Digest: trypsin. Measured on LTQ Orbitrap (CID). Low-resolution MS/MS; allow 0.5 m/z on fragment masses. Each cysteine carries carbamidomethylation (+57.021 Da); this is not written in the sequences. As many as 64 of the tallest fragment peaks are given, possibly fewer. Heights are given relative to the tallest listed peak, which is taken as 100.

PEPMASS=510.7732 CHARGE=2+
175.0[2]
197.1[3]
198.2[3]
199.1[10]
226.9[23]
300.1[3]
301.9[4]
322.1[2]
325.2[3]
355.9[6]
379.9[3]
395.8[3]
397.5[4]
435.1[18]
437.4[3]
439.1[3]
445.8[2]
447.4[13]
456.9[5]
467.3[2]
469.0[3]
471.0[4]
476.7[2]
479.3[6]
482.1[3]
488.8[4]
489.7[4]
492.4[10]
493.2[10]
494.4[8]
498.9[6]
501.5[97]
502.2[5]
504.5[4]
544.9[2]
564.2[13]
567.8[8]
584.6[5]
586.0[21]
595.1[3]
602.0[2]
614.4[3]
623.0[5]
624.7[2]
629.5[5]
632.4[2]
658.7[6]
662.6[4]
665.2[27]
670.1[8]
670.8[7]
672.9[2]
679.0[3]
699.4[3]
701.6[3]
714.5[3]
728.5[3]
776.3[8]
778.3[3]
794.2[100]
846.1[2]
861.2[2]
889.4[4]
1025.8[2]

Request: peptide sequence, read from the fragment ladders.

Since the precursor at m/z 510.7732 has charge 2+, its neutral mass is 1019.532 Da.

y ladder (C-terminus first), start = water + proton (19.018):
y1 175.0: +156.0 = R
y3 435.1: +260.1 = a gap that may be E + M, or F + L/I, or L/I + M(+15.99), or P + Y (this step gives no order)
y4 564.2: +129.1 = E
y6 794.2: +230.0 = a gap that may be D + D, or E + T, or M + V (this step gives no order)
From the last y ion to the intact peptide (MH+): 226.3 = a gap that may be E + P, or L/I + L/I (this step gives no order)

b series read N-terminus first; origin at a proton (1.007):
b2 226.9: +225.9 = a gap that may be E + P, or L/I + L/I (this step gives no order)
b3 355.9: +129.0 = E
b5 586.0: +230.1 = a gap that may be D + D, or E + T, or M + V (this step gives no order)
b7 846.1: +260.1 = a gap that may be E + M, or F + L/I, or L/I + M(+15.99), or P + Y (this step gives no order)
Subtracting water and the last b ion from MH+: 156.4 = R

Between the cleavages of b 355.9 and y 564.2, by the precursor mass: 101.4 = T

Combined: <225.9>ETE<260.1>R. These steps give only the mass of each gap.

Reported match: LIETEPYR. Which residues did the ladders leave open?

LI accounts for the 225.9 gap (calc. 226.168).
PY accounts for the 260.1 gap (calc. 260.116).
The whole peptide comes to 1019.529 Da, against 1019.532 measured.

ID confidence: 98%
Ion assignments:
175.0 y1
199.1 a2
226.9 b2
355.9 b3
435.1 y3
439.1 b4-18
501.5 precursor-18^2
564.2 y4
586.0 b5
665.2 y5 or b6-18
776.3 y6-18
794.2 y6
846.1 b7